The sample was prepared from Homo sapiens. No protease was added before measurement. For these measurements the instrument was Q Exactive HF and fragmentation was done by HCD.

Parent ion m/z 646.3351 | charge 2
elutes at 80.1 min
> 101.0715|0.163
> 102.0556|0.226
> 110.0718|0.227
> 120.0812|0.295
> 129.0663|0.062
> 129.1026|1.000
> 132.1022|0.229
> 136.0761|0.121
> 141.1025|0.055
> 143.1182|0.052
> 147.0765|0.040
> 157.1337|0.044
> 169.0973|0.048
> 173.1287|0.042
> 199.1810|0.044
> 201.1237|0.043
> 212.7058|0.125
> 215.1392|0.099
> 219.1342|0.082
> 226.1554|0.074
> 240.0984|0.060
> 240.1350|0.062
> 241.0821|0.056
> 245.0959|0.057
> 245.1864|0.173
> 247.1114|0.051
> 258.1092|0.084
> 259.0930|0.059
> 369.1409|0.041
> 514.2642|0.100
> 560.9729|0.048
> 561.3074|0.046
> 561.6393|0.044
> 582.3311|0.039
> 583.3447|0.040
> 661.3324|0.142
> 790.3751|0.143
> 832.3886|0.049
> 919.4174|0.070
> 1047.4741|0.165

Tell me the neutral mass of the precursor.
Neutral mass = 2 × (m/z − 1.00728) = 1290.656 Da.

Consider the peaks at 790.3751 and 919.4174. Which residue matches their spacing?
Observed difference: 129.0423. Matching residue: glutamate (E). Residue mass: 129.0426.

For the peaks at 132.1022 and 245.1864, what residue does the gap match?
With a residue mass of 113.0841, leucine or isoleucine (L/I) matches the gap of 113.0842.

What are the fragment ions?
132.10 y(1) +L; 245.19 y(2) +L; 514.26 b(5); 661.33 b(6) +F; 790.38 b(7) +E; 919.42 b(8) +E; 1047.47 b(9) +Q; 240.14 b(2)-H2O; 101.07 imm. Q; 102.06 imm. E; 120.08 imm. F

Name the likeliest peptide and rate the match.
KEANAFEEQLL
Reliability: 99%

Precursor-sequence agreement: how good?
The deviation from the calculated m/z of 646.3301 is +7.8 ppm.